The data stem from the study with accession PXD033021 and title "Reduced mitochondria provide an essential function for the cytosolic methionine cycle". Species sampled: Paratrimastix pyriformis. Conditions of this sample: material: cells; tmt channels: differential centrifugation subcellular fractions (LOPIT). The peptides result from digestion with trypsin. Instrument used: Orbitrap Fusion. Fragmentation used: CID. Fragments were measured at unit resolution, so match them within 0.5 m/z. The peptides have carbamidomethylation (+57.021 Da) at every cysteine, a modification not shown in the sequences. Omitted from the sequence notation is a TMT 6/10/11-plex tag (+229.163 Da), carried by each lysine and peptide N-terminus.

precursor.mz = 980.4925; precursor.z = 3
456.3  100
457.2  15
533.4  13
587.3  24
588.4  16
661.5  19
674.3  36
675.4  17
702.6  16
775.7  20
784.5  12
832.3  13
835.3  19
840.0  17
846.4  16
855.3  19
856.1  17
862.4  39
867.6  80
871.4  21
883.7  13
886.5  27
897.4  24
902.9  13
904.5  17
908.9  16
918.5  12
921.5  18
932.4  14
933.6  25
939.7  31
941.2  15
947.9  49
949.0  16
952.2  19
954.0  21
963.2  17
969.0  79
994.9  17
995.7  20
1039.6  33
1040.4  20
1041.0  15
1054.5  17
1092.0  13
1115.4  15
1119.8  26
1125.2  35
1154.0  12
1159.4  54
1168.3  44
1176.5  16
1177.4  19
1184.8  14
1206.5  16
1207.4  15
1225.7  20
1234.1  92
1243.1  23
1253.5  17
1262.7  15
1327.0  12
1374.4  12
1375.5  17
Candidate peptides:
1. ASACSPGSLFDLLNASWASTSMPALR (confidence 0.90)
Modified residues: only the fixed ones
Elemental formula: C125[13C]4H204N33[15N]O40S2
Calculated mass: 2938.4520 Da
Precursor mass error: +1.2 ppm
Intensity explained: 28%
Backbone bonds with an ion: 9 of 25
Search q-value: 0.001
Source protein: Uncharacterized protein (PAPYR_8014, A0ABQ8UG89)
Residues: 290-315
Species: Paratrimastix pyriformis
Peak annotations:
456.3  100 y4
457.2  15 y4 M+1
533.4  13 ?
587.3  24 y5
588.4  16 ?
661.5  19 ?
674.3  36 y6
675.4  17 y6 M+1
702.6  16 ?
775.7  20 ?
784.5  12 ?
832.3  13 ?
835.3  19 ?
840.0  17 ?
846.4  16 ?
855.3  19 ?
856.1  17 ?
862.4  39 y8
867.6  80 ?
871.4  21 ?
883.7  13 ?
886.5  27 ?
897.4  24 ?
902.9  13 ?
904.5  17 ?
908.9  16 ?
918.5  12 ?
921.5  18 ?
932.4  14 ?
933.6  25 y9
939.7  31 ?
941.2  15 ?
947.9  49 ?
949.0  16 ?
952.2  19 ?
954.0  21 ?
963.2  17 ?
969.0  79 ?
994.9  17 ?
995.7  20 ?
1039.6  33 b18 2+
1040.4  20 ?
1041.0  15 y19 2+
1054.5  17 ?
1092.0  13 ?
1115.4  15 ?
1119.8  26 y10
1125.2  35 ?
1154.0  12 ?
1159.4  54 ?
1168.3  44 b21-H2O 2+
1176.5  16 ?
1177.4  19 b21 2+
1184.8  14 ?
1206.5  16 y11
1207.4  15 ?
1225.7  20 ?
1234.1  92 ?
1243.1  23 ?
1253.5  17 ?
1262.7  15 ?
1327.0  12 b24 2+
1374.4  12 b25-H2O 2+
1375.5  17 ?